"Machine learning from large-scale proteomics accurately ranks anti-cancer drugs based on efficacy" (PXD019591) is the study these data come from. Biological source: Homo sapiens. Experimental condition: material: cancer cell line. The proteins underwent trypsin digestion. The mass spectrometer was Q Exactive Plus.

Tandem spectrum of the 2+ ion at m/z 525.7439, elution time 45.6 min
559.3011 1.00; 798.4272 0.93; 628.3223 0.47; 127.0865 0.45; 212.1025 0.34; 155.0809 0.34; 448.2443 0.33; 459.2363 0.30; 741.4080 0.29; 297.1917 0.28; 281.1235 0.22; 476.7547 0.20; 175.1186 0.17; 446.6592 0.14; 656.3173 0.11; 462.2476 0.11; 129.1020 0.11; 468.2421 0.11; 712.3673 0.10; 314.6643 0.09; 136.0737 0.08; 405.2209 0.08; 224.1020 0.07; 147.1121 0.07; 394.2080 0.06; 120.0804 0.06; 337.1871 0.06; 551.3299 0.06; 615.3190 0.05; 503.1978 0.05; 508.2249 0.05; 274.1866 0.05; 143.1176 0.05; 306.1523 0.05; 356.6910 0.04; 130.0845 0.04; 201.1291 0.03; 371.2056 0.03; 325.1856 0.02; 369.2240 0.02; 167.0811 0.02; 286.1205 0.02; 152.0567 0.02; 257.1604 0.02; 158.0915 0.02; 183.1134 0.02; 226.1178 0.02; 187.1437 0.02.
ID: GPGLS[Phospho]PGMVR - 0.99
PTMs: phosphorylation on S5
Molecular formula: C41H72N13O15PS
Theoretical neutral mass: 1049.4729 Da
Matched intensity: 72%
Species: Homo sapiens
Measured neutral mass: 1049.473 Da
Termini: one end was not made by the enzyme
Order not fixed by the main ion series: G1-P2, G7-M8
Peak identities: 175.12 y1; 274.19 y2; 462.25 y4; 559.30 y5; 155.08 b2; 212.10 b3; 325.19 b4; 158.09 y1-NH3; 257.16 y2-NH3; 628.32 y6-H3PO4; 314.66 y6-H3PO4++; 741.41 y7-H3PO4; 371.21 y7-H3PO4++; 798.43 y8-H3PO4; 448.24 y9-H3PO4++; 394.21 b5-H3PO4; 127.09 a2; 297.19 a4; 476.75 parent-H3PO4++; 286.12 internal PGM